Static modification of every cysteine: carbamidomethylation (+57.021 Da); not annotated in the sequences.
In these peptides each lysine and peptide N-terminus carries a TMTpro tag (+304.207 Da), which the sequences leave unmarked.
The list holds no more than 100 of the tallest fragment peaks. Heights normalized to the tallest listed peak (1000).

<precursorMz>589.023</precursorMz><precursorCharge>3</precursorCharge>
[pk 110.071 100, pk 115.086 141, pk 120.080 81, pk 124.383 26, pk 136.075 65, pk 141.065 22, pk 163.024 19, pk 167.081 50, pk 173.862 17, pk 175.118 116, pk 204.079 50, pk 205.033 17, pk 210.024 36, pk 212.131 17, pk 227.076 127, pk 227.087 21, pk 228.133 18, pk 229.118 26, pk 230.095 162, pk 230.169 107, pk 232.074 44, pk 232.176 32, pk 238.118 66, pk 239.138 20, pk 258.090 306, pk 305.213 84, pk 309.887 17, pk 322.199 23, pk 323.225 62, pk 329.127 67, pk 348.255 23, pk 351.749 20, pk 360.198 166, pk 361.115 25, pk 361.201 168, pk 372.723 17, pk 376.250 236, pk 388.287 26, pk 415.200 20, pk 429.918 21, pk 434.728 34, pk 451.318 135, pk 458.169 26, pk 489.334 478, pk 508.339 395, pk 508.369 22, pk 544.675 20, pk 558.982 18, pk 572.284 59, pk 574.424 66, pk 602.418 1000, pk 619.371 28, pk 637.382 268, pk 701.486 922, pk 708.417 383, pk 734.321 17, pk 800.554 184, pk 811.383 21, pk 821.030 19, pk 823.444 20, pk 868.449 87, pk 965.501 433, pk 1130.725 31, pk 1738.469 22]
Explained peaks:
internal CA-CO 204.079
internal PC-CO 230.095
internal CA 232.074
internal PC 258.090
whole tag 305.213
internal PCA 329.127
a1+ 348.255
internal CAE 361.115
b1+ 376.250
y5++ 434.728
y1+ 451.318
internal PCAE 458.169
b2+ 489.334
y2+ 508.339
a3+ 574.424
b3+ 602.418
y3-H2O+ 619.371
y3+ 637.382
b4+ 701.486
y4+ 708.417
b5+ 800.554
y5+ 868.449
y6+ 965.501
Suggested sequence: ALIVVPCAEGK 99%
Formula: C67[13C]14H139N15[15N]4O21S; Monoisotopic mass: 1764.0465 Da; Matched intensity: 74%; Bond coverage: 10 of 10; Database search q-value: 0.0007; Species: Rattus norvegicus; Precursor neutral mass: 1764.047 Da; Residues whose order the peaks leave open: none

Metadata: Species sampled: Rattus norvegicus. Recorded for this sample: material: primary neurons. Digestion protease: trypsin. Acquisition was done on Orbitrap Exploris 480. The peak lists were processed by MaxQuant, which moves fragments of known charge to their 1+ m/z.